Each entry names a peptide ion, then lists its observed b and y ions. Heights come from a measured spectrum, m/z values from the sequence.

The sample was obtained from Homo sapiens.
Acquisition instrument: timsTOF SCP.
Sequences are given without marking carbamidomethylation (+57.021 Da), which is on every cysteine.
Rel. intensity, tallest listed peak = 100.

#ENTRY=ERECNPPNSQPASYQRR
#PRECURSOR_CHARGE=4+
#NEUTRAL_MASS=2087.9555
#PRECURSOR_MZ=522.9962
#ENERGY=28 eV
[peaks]
1. 355.191 : 33 y5^2
2. 415.194 : 18 b3
3. 439.236 : 34 y7^2
4. 503.265 : 54 y8^2
5. 546.781 : 89 y9^2
6. 575.224 : 46 b4
7. 603.802 : 81 y10^2
8. 652.329 : 67 y11^2
9. 655.283 : 8 b11^2
10. 689.267 : 100 b5
11. 700.855 : 46 y12^2
12. 709.374 : 40 y5
13. 780.411 : 28 y6
14. 877.464 : 15 y7
15. 1005.522 : 13 y8
//

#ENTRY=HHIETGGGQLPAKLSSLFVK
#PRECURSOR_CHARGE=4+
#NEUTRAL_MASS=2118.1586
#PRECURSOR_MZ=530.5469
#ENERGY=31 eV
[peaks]
1. 275.125 : 41 b2
2. 309.653 : 53 b5^2
3. 338.164 : 64 b6^2
4. 340.703 : 62 y6^2
5. 388.209 : 65 b3
6. 393.250 : 38 y3
7. 395.186 : 65 b8^2
8. 459.215 : 27 b9^2
9. 461.292 : 50 y8^2
10. 496.811 : 58 y9^2
11. 506.334 : 36 y4
12. 517.252 : 33 b4
13. 545.337 : 100 y10^2
14. 618.299 : 31 b5
15. 665.908 : 43 y12^2
16. 675.321 : 38 b6
17. 680.398 : 30 y6
18. 694.419 : 54 y13^2
19. 732.342 : 15 b7
20. 751.440 : 22 y15^2
21. 789.364 : 34 b8
22. 793.482 : 16 y7
23. 917.422 : 8 b9
24. 921.577 : 13 y8
25. 992.614 : 38 y9
26. 1030.506 : 17 b10
27. 1089.667 : 23 y10
28. 1202.751 : 53 y11
//

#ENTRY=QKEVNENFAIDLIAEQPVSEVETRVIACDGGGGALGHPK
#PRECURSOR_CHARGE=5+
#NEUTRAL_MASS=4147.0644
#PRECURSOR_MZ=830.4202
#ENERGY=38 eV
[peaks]
1. 244.166 : 43 y2
2. 276.169 : 16 y5^2
3. 300.161 : 43 b5^2
4. 340.198 : 49 y7^2
5. 381.224 : 42 y3
6. 386.203 : 49 b3
7. 421.704 : 30 b7^2
8. 425.730 : 39 y10^2
9. 438.246 : 43 y4
10. 483.244 : 34 y11^2
11. 485.272 : 100 b4
12. 495.238 : 60 b8^2
13. 530.757 : 54 b9^2
14. 551.330 : 15 y5
15. 563.259 : 34 y12^2
16. 587.299 : 58 b10^2
17. 598.777 : 35 y13^2
18. 644.812 : 64 b11^2
19. 679.389 : 5 y7
20. 701.354 : 32 b12^2
21. 704.854 : 58 y15^2
22. 728.357 : 29 b6
23. 736.410 : 26 y8
24. 782.904 : 26 y16^2
25. 793.415 : 36 b14^2
26. 793.432 : 29 y9
27. 833.428 : 42 y17^2
28. 842.400 : 44 b7
29. 850.453 : 23 y10
30. 857.936 : 39 b15^2
31. 897.949 : 65 y18^2
32. 965.480 : 17 y11
33. 970.492 : 25 b17^2
34. 989.469 : 15 b8
35. 1012.005 : 15 y20^2
36. 1055.521 : 30 y21^2
37. 1060.506 : 23 b9
38. 1063.542 : 42 b19^2
39. 1153.582 : 15 y23^2
40. 1173.590 : 30 b10
41. 1196.548 : 13 y13
42. 1288.617 : 10 b11
43. 1292.642 : 6 b23^2
//

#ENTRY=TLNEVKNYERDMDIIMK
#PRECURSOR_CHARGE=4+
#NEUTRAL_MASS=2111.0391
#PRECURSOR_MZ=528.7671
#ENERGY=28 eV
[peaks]
1. 278.153 : 100 y2
2. 329.182 : 78 b3
3. 391.237 : 32 y3
4. 504.321 : 43 y4
5. 557.293 : 52 b5
6. 575.783 : 54 y9^2
7. 657.315 : 27 y10^2
8. 714.336 : 49 y11^2
9. 747.356 : 12 b12^2
10. 778.384 : 37 y12^2
11. 799.431 : 24 b7
12. 827.918 : 71 y13^2
13. 861.412 : 71 b14^2
//

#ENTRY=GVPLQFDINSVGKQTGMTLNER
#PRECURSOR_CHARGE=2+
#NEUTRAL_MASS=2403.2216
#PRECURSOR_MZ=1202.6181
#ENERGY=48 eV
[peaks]
1. 254.150 : 100 b3
2. 418.204 : 74 y3
3. 495.293 : 49 b5
4. 531.289 : 24 y4
5. 632.336 : 12 y5
6. 642.361 : 36 b6
7. 870.472 : 25 b8
8. 1071.547 : 53 b10
9. 1170.615 : 53 b11
//

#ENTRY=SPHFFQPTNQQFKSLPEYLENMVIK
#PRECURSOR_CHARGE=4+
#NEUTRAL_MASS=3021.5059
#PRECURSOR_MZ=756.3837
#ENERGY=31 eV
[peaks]
1. 308.648 : 66 b5^2
2. 322.151 : 40 b3
3. 359.265 : 52 y3
4. 372.677 : 46 b6^2
5. 423.741 : 89 y7^2
6. 469.219 : 55 b4
7. 471.727 : 26 b8^2
8. 490.306 : 24 y4
9. 505.273 : 93 y8^2
10. 528.749 : 33 b9^2
11. 604.349 : 29 y5
12. 616.288 : 57 b5
13. 618.321 : 55 y10^2
14. 656.807 : 19 b11^2
15. 733.391 : 61 y6
16. 744.346 : 58 b6
17. 837.905 : 57 b14^2
18. 846.475 : 97 y7
19. 855.960 : 48 y14^2
20. 894.447 : 100 b15^2
21. 942.447 : 17 b8
22. 984.019 : 57 y16^2
23. 1007.495 : 23 b17^2
24. 1009.539 : 18 y8
25. 1056.490 : 39 b9
26. 1138.581 : 31 y9
//

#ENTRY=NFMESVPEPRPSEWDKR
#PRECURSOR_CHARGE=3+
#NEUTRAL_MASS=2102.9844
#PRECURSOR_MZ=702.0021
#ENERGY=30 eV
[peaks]
1. 262.119 : 61 b2
2. 303.214 : 55 y2
3. 393.159 : 46 b3
4. 522.202 : 55 b4
5. 585.804 : 45 y9^2
6. 604.320 : 41 y4
7. 609.234 : 59 b5
8. 650.326 : 85 y10^2
9. 698.852 : 79 y11^2
10. 748.386 : 49 y12^2
11. 791.902 : 63 y13^2
12. 856.424 : 76 y14^2
13. 921.944 : 100 y15^2
14. 965.444 : 33 b16^2
//

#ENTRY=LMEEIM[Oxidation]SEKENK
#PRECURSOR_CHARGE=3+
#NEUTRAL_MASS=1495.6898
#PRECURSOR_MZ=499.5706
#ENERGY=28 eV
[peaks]
1. 261.156 : 78 y2
2. 367.688 : 66 y6^2
3. 390.198 : 47 y3
4. 441.205 : 62 y7^2
5. 497.747 : 100 y8^2
6. 503.217 : 66 b4
7. 518.293 : 80 y4
8. 618.778 : 49 b10^2
9. 626.790 : 44 y10^2
10. 647.336 : 24 y5
11. 692.310 : 64 y11^2
12. 734.368 : 58 y6
13. 881.403 : 43 y7
//

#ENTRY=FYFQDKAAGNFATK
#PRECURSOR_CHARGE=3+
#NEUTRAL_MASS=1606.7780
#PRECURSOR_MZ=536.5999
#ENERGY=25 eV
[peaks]
1. 248.160 : 45 y2
2. 311.139 : 61 b2
3. 319.198 : 19 y3
4. 486.235 : 75 b8^2
5. 511.767 : 50 y10^2
6. 575.796 : 86 y11^2
7. 637.330 : 33 y6
8. 649.330 : 68 y12^2
9. 708.367 : 89 y7
10. 730.862 : 100 y13^2
11. 779.405 : 59 y8
12. 907.500 : 59 y9
13. 1022.527 : 46 y10
//

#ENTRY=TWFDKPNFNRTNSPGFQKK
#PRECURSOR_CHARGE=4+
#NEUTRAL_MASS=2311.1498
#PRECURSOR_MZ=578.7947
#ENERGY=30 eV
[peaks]
1. 288.134 : 100 b2
2. 550.335 : 60 y4
3. 607.356 : 27 y5
4. 704.409 : 45 y6
5. 712.376 : 57 y12^2
6. 769.397 : 22 y13^2
7. 775.377 : 10 b6
8. 791.441 : 20 y7
9. 817.924 : 82 y14^2
10. 881.971 : 61 y15^2
11. 939.484 : 53 y16^2
//

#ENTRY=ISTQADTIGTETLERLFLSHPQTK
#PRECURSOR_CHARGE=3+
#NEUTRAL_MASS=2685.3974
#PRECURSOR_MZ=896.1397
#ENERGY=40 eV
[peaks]
1. 201.123 : 66 b2
2. 302.171 : 56 b3
3. 376.219 : 66 y3
4. 430.230 : 36 b4
5. 473.272 : 100 y4
6. 501.267 : 59 b5
7. 610.331 : 31 y5
8. 613.854 : 47 y10^2
9. 616.294 : 50 b6
10. 697.363 : 46 y6
11. 717.341 : 14 b7
12. 734.917 : 32 y12^2
13. 785.441 : 47 y13^2
14. 808.910 : 54 b15^2
15. 810.447 : 34 y7
16. 830.425 : 35 b8
17. 849.962 : 44 y14^2
18. 865.452 : 51 b16^2
19. 900.486 : 43 y15^2
20. 928.997 : 53 y16^2
21. 985.539 : 21 y17^2
22. 995.528 : 16 b18^2
23. 1036.063 : 30 y18^2
24. 1093.576 : 41 y19^2
25. 1107.574 : 39 b20^2
26. 1129.095 : 28 y20^2
//